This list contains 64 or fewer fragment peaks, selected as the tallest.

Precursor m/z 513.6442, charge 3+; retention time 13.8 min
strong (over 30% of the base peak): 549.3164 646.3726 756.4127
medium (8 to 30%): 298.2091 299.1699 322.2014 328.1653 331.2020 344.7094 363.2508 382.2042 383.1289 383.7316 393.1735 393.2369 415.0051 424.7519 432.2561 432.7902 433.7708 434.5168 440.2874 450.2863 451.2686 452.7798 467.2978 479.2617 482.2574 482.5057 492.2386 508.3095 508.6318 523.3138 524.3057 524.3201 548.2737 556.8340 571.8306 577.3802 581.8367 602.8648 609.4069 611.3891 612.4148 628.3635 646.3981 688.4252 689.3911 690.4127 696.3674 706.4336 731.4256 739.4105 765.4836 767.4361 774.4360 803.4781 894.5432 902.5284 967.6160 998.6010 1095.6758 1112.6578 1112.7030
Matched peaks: 549.3164: y5 | 646.3726: y6 +P | 774.4360: y7 +Q | 902.5284: y8 +K | 508.3095: y9(2+) +L | 1112.6578: y10 +P | 556.8340: y10(2+) | 299.1699: b3 +GLQ | 524.3201: b5 +KP | 765.4836: b7 +LK | 646.3981: b12(2+) | 628.3635: y6-H2O | 756.4127: y7-H2O | 998.6010: y9-NH3 | 467.2978: internal LQKP
Shortlist: {"GLQKPLKQPTTVTK": 0.99}
PTMs: none
Elemental formula: C69H123N19O20
Precursor error: -5.5 ppm
Explained intensity: 37%

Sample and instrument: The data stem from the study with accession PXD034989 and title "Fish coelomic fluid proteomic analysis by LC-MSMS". The protease used was trypsin. Spectra from timsTOF Pro.